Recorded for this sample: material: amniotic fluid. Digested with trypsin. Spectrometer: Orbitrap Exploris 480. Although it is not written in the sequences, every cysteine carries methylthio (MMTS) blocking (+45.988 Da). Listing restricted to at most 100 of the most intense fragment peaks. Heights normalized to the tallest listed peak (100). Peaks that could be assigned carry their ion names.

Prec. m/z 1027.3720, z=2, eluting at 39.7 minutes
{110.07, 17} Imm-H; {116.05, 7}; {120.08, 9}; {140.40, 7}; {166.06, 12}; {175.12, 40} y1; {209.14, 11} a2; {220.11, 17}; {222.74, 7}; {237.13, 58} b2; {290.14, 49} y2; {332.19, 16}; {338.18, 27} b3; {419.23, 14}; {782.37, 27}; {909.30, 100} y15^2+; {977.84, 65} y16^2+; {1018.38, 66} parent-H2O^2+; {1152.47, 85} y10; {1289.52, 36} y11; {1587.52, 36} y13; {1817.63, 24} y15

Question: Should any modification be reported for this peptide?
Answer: Modifications to report: none.

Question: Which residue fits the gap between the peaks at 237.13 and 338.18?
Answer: The gap is 101.05, which matches threonine (T), residue mass 101.05.

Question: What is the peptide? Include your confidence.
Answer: VHTECCHGDLLECADDR, confident, 99%

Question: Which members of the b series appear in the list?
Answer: b2 and b3.